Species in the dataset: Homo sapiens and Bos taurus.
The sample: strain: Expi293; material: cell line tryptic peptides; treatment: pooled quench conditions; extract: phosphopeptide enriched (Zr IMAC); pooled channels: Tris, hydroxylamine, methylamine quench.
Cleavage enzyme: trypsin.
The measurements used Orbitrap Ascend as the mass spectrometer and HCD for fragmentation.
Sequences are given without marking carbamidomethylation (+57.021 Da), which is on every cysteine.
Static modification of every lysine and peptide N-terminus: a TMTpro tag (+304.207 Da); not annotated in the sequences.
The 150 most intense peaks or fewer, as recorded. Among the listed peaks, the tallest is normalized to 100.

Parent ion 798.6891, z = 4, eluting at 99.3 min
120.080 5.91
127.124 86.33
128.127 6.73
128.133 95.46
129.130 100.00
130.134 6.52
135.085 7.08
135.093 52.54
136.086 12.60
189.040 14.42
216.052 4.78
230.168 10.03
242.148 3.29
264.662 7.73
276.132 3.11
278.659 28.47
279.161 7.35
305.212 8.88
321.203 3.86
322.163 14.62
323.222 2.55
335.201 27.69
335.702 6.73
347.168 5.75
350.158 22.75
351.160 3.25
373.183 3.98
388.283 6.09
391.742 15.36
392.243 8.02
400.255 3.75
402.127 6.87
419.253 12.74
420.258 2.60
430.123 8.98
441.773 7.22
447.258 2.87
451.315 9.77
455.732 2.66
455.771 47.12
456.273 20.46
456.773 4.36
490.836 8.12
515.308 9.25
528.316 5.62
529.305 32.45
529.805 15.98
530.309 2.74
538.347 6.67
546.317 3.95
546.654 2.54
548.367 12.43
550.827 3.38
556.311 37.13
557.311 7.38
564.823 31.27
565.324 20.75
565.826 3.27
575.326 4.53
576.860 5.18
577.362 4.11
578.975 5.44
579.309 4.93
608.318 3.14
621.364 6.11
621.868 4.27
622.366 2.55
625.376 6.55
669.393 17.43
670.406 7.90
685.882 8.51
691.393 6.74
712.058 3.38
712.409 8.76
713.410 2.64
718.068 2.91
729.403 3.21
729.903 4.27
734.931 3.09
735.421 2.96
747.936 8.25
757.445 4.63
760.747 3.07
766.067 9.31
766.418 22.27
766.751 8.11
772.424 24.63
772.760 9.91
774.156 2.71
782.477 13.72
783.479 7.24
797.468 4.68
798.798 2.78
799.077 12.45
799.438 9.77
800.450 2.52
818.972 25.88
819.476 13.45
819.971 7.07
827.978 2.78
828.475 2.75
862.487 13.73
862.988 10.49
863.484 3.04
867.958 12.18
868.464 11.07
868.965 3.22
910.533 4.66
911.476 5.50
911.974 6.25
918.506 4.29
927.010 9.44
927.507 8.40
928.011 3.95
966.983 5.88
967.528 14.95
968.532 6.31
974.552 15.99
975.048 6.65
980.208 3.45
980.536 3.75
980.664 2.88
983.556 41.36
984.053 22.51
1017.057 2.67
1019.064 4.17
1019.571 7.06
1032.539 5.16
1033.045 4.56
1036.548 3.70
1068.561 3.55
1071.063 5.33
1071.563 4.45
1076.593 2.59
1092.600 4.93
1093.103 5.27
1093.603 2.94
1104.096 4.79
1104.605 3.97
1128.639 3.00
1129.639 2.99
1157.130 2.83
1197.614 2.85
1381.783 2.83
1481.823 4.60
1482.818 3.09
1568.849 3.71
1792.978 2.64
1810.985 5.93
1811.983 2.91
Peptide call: NHLLQFALESPAKS[+79.9663]PASSSSK
How sure: highly likely, 90%
Elemental formula: C120[13C]21H231N30[15N]6O44P
Error: +2.0 ppm
Species: Homo sapiens
Matched peaks: 451.315 -> y1 | 538.347 -> y2 | 625.376 -> y3 | 712.409 -> y4 | 967.528 -> y7 | 867.958 -> y11^2 | 578.975 -> y11^3 | 911.476 -> y12^2 | 1032.539 -> y14^2 | 419.253 -> b1 | 556.311 -> b2 | 278.659 -> b2^2 | 669.393 -> b3 | 335.201 -> b3^2 | 782.477 -> b4 | 391.742 -> b4^2 | 910.533 -> b5 | 455.771 -> b5^2 | 529.305 -> b6^2 | 1128.639 -> b7 | 564.823 -> b7^2 | 621.364 -> b8^2 | 685.882 -> b9^2 | 729.403 -> b10^2 | 1036.548 -> y8-H3PO4 | 734.931 -> y9-H3PO4^2 | 818.972 -> y11-H3PO4^2 | 862.487 -> y12-H3PO4^2 | 927.010 -> y13-H3PO4^2 | 966.983 -> y13-H2O^2 | 983.556 -> y14-H3PO4^2 | 1019.064 -> y15-H3PO4^2 | 1092.600 -> y16-H3PO4^2 | 447.258 -> b5-NH3^2 | 1104.096 -> b14-H2O^2 | 528.316 -> a2 | 242.148 -> internal LQ | 276.132 -> internal QF | 347.168 -> internal QFA | 120.080 -> Imm-F | 305.212 -> intact tag | 127.124 -> tag reporter | 128.127 -> tag reporter | 128.133 -> tag reporter | 129.130 -> tag reporter | 130.134 -> tag reporter | 279.161 -> b2^2 M+1 | 335.702 -> b3^2 M+1 | 392.243 -> b4^2 M+1 | 420.258 -> b1 M+1 | 456.273 -> b5^2 M+1 | 456.773 -> b5^2 M+2 | 529.805 -> b6^2 M+1 | 530.309 -> b6^2 M+2 | 557.311 -> b2 M+1 | 565.324 -> b7^2 M+1 | 565.826 -> b7^2 M+2 | 579.309 -> y11^3 M+1 | 621.868 -> b8^2 M+1 | 622.366 -> b8^2 M+2 | 713.410 -> y4 M+1 | 729.903 -> b10^2 M+1 | 783.479 -> b4 M+1 | 819.476 -> y11-H3PO4^2 M+1 | 819.971 -> y11-H3PO4^2 M+2 | 862.988 -> y12-H3PO4^2 M+1 | 863.484 -> y12-H3PO4^2 M+2 | 868.464 -> y11^2 M+1 | 868.965 -> y11^2 M+2 | 911.974 -> y12^2 M+1 | 927.507 -> y13-H3PO4^2 M+1 | 928.011 -> y13-H3PO4^2 M+2 | 968.532 -> y7 M+1 | 984.053 -> y14-H3PO4^2 M+1 | 1019.571 -> y15-H3PO4^2 M+1 | 1033.045 -> y14^2 M+1 | 1093.103 -> y16-H3PO4^2 M+1 | 1093.603 -> y16-H3PO4^2 M+2 | 1104.605 -> b14-H2O^2 M+1 | 1129.639 -> b7 M+1